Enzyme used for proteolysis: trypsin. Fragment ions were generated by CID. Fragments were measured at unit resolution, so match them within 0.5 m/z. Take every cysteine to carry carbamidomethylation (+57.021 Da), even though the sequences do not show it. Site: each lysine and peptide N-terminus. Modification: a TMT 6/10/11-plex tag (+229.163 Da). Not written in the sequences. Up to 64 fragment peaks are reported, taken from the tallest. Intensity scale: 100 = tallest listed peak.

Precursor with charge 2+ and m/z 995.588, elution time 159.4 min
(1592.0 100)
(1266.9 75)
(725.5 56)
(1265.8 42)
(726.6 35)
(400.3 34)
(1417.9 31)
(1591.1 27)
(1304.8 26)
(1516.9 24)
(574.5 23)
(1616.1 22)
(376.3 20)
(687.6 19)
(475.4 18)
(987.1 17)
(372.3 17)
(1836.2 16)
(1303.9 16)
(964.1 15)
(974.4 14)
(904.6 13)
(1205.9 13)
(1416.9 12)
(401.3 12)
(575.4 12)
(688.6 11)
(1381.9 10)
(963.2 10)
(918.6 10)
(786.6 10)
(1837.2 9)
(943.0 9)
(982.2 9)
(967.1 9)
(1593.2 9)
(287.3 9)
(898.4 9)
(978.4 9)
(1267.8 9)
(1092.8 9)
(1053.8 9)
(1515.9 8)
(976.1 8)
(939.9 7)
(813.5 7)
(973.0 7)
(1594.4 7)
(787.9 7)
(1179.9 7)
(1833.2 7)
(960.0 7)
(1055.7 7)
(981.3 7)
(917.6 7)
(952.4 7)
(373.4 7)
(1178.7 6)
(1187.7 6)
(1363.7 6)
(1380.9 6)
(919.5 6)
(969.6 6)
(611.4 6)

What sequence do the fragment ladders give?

The precursor appears at m/z 995.588 with charge 2+; its neutral mass is 1989.161 Da.

The y series goes from the C-terminus, and its starting value is water plus a proton (19.018):
y1 376.3: +357.3 = K(+229.16)
y2 475.4: +99.1 = V
y3 574.5: +99.1 = V
y4 687.6: +113.1 = L/I
y5 786.6: +99.0 = V
y6 917.6: +131.0 = M
y? 1178.7: +261.1 = possibly C(+57.02) + T, or F + N, or M(+15.99) + N
y? 1265.8: +87.1 = S
y? 1380.9: +115.1 = D
y? 1591.1: +210.2 = possibly L/I + P
Subtract the last y ion from the whole peptide (MH+): 399.1 = possibly A + V, or G + L/I, after taking off the terminal +229.16

b ions: N-terminus first, starting mass one proton (1.007):
b1 287.3: +286.3 = G with the terminal +229.16
b2 400.3: +113.0 = L/I
b? 725.5: +325.2 = residues not identified by this step
b? 1303.9: +578.4 = residues not identified by this step
b? 1416.9: +113.0 = L/I
b? 1515.9: +99.0 = V
Final b -> MH+ less water: 456.3 = possibly K(+229.16) + V

Putting the steps together: GL<210.2>DS<261.1>MVLVVK. This is not a full sequence. L is written for L/I.

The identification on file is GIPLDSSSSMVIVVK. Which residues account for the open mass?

PL accounts for the 210.2 gap (calc. 210.137).
SSS accounts for the 261.1 gap (calc. 261.096).
Peptide mass: 1989.159 Da (calculated).

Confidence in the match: 99%
Interpreted peaks: b1 (287.3); a2 (372.3); y1 (376.3); b2 (400.3); b2 isotope (401.3); y2 (475.4); y3 (574.5); y3 isotope (575.4); y4 (687.6); y4 isotope (688.6); b5 (725.5); y5 (786.6); y6 (917.6); b8-NH3 (969.6); b9-H2O (1055.7); y9 (1178.7); b10-NH3 (1187.7); y10 (1265.8); b11 (1303.9); y11-NH3 (1363.7); y11 (1380.9); b12 (1416.9); b13 (1515.9); y13 (1591.1)